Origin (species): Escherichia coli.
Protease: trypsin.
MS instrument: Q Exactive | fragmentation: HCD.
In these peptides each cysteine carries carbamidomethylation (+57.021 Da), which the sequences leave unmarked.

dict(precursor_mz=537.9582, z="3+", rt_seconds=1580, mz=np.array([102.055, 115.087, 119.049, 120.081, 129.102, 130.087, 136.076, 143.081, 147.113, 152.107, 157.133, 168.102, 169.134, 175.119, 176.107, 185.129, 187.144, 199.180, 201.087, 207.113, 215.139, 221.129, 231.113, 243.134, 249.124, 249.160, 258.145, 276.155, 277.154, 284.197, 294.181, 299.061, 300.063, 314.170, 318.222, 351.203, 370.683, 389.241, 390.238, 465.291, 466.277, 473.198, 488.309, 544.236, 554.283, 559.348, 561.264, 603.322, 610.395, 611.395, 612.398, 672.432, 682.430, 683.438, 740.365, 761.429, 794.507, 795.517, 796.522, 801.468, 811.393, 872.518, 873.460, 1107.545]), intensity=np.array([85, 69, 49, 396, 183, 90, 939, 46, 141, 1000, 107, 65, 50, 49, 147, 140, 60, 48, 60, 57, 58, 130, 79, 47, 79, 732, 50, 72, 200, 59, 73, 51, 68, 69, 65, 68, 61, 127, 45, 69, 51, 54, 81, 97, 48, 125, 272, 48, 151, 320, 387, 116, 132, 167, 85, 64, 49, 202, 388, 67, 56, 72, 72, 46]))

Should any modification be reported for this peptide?
Yes, it carries crotonylation on K7.

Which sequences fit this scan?
* GGDKDAK(+68.03)AELAVLEK | 99%

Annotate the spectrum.
102.055 → Imm-E
129.102 → y1-H2O
130.087 → y1-NH3
147.113 → y1
258.145 → y2-H2O
276.155 → y2
370.683 → b7(2+)
389.241 → y3
473.198 → b5
488.309 → y4
544.236 → b6
559.348 → y5
603.322 → b12-H2O(2+)
672.432 → y6
740.365 → b7
801.468 → y7
811.393 → b8
872.518 → y8
1107.545 → b11-NH3

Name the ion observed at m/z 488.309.
The signal at m/z 488.309 corresponds to y4, namely the last 4 residues (VLEK), charge 1+.

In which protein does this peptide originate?
Ribosome-binding ATPase YchF (ychF, P0ABU3), residues 153 to 167.

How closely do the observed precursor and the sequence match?
Calculation gives m/z 537.9578, hence an error of +0.8 ppm.

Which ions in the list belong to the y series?
y1, y2, y3, y4, y5, y6, y7 and y8.